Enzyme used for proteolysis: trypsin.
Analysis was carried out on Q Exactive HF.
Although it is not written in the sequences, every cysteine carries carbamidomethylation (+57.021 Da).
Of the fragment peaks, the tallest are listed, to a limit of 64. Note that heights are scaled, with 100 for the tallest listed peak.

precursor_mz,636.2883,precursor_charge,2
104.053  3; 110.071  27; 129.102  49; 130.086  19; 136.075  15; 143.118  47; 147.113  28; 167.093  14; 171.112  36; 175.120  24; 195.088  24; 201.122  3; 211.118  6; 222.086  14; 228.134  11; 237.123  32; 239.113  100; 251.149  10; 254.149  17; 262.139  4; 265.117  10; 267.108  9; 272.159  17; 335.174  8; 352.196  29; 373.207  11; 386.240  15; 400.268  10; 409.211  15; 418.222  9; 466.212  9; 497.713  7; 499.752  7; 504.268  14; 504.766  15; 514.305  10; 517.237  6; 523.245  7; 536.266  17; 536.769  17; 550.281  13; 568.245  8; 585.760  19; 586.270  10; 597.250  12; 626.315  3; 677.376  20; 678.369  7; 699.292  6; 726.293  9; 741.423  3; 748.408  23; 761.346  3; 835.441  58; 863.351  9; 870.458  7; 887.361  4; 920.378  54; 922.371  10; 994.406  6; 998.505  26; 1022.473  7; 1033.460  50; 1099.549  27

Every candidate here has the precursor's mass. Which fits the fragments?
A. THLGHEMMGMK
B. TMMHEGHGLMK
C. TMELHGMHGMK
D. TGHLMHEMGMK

Answer: A, THLGHEMMGMK. b and y ions matched in the spectrum: 14 for A, 4 for B, 5 for C and 7 for D.

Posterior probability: 0.99
What each peak is: 147.113 y(1) | 335.174 y(3) | 466.212 y(4) | 597.250 y(5) | 726.293 y(6) | 863.351 y(7) | 920.378 y(8) | 1033.460 y(9) | 517.237 y(9)^2+ | 585.760 y(10)^2+ | 239.113 b(2) | 352.196 b(3) | 994.406 b(9) | 497.713 b(9)^2+ | 129.102 y(1)-H2O | 130.086 y(1)-NH3 | 211.118 a(2) | 104.053 immonium M | 110.071 immonium H
Probably mixed in: AVTYSAYNPKR [z=2] - 171.112 b(2) | 175.120 y(1) | 272.159 b(3) | 400.268 y(3) | 514.305 y(4) | 748.408 y(6) | 835.441 y(7) | 998.505 y(8) | 1099.549 y(9)